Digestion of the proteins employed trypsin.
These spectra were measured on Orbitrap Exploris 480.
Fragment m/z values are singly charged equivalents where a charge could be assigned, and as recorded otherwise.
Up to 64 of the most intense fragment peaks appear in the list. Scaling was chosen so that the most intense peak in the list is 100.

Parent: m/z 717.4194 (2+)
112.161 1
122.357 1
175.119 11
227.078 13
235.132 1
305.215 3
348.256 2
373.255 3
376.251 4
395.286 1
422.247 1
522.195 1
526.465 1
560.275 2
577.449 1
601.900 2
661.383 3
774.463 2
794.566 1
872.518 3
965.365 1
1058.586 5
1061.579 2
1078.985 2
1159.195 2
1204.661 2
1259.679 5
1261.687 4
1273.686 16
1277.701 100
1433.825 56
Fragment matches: {"y1 +R": 175.119, "y3 +VV": 373.255, "y8": 872.518, "y10 +GE": 1058.586, "b1 +(tmtpro)-A": 376.251, "b4 +GEV": 661.383, "b5 +I": 774.463, "b8 +SAE": 1061.579, "a1": 348.256, "p": 1433.825, "whole tag": 305.215}
Proposed sequence: (tmtpro)-AGEVISAEVVR (0.90)
Modified residues: a TMTpro tag on the N-terminus
Chemical formula: C56[13C]7H109N15[15N]2O20
Error: +2.2 ppm
Share of listed intensity explained: 37%
Bonds covered: 6 of 10
Measured neutral mass: 1432.824 Da
Order taken from the database: G2-E3, S6-E8